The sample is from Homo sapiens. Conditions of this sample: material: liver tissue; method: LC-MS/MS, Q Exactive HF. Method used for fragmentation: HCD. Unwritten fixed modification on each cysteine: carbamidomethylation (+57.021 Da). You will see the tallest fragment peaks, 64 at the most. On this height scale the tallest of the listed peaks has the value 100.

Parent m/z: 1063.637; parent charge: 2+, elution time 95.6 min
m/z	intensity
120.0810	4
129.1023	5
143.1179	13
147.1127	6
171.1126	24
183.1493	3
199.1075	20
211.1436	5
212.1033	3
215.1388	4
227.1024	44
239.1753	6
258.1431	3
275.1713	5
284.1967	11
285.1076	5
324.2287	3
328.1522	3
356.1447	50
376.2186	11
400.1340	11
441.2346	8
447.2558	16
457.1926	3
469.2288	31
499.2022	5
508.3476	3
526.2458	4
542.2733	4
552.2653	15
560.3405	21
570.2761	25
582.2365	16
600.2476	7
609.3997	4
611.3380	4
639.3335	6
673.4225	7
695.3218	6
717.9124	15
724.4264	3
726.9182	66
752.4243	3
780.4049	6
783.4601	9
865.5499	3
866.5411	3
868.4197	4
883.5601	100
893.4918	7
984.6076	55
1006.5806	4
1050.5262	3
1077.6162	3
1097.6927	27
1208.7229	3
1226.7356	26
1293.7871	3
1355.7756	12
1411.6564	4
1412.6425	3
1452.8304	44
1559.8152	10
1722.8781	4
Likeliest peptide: VYKGLLPEELTPLILATQK (90%)
Elemental formula: C100H168N22O28
Theoretical neutral mass: 2125.2398 Da
Observed mass: 2125.259 Da
Order taken from the database: V1-L5, P12-L13
Fragment assignments:
m/z 883.5601: y8
m/z 726.9182: y13++
m/z 984.6076: y9
m/z 356.1447: internal-PEE
m/z 227.1024: internal-PE
m/z 1452.8304: y13
m/z 469.2288: internal-LPEE
m/z 1097.6927: y10
m/z 1226.7356: y11
m/z 570.2761: internal-PEELT
m/z 171.1126: internal-GL
m/z 560.3405: y5
m/z 199.1075: internal-TP
m/z 447.2558: y4
m/z 717.9124: y13-H2O++
m/z 143.1179: internal-GL-CO
m/z 1355.7756: y12
m/z 376.2186: y3
m/z 284.1967: internal-GLL
m/z 783.4601: y14++
m/z 441.2346: internal-ELTP
m/z 673.4225: y6
m/z 147.1127: y1
m/z 129.1023: y1-H2O
m/z 211.1436: internal-LP
m/z 275.1713: y2
m/z 609.3997: internal-PLILAT
m/z 215.1388: internal-LT
m/z 865.5499: y8-H2O
m/z 258.1431: y2-NH3
m/z 508.3476: internal-PLILA
m/z 1208.7229: y11-H2O
m/z 324.2287: internal-LLP
m/z 183.1493: internal-LP-CO
m/z 866.5411: y8-NH3